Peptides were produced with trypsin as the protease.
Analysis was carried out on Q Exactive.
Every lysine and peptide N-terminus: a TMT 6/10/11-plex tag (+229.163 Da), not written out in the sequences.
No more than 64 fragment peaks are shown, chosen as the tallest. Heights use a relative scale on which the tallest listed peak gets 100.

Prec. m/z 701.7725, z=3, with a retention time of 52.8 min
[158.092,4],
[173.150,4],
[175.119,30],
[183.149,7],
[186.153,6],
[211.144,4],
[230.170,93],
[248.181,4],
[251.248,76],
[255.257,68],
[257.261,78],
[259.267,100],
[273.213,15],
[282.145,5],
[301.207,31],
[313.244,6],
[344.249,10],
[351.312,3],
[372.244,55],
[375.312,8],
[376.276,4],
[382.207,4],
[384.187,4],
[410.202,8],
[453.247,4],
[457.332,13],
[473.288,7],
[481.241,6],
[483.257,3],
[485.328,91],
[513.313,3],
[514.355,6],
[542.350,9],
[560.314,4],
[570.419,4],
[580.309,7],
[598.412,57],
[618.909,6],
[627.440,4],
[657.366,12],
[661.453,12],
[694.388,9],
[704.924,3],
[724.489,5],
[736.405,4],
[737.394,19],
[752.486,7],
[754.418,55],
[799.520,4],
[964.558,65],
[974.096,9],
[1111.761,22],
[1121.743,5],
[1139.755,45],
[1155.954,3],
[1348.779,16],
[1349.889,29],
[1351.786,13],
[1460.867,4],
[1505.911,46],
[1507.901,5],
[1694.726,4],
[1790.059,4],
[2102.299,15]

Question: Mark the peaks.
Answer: 175.119: y1 +R | 473.288: y4 +QAV | 560.314: y5 +S | 657.366: y6 +P | 754.418: y7 +P | 964.558: y9 +PL | 704.924: y11^2 +SK | 1505.911: y12 +P | 301.207: b1 +A | 372.244: b2 +A | 485.328: b3 +L | 598.412: b4 +L | 1139.755: b7 +PSK | 618.909: b8^2 +P | 1349.889: b9 +L | 158.092: y1-NH3 | 736.405: y7-H2O | 737.394: y7-NH3 | 1121.743: b7-H2O | 273.213: a1 | 344.249: a2 | 457.332: a3 | 570.419: a4 | 1111.761: a7 | 183.149: int. LP-CO | 211.144: int. LP | 282.145: int. PPS | 384.187: int. PSQA | 410.202: int. PPSQ | 481.241: int. PPSQA | 483.257: int. PSQAV | 542.350: int. PSK | 580.309: int. PPSQAV | 752.486: int. PSKPL | 230.170: intact tag

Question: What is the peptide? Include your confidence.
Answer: AALLPSKPLPPSQAVR
Est. probability: 99%
Alternatives: none found

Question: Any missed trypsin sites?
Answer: No site was missed.

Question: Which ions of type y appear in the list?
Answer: y1, y4, y5, y6, y7, y9, y11 and y12.

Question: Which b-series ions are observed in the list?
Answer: b1, b2, b3, b4, b7, b8 and b9.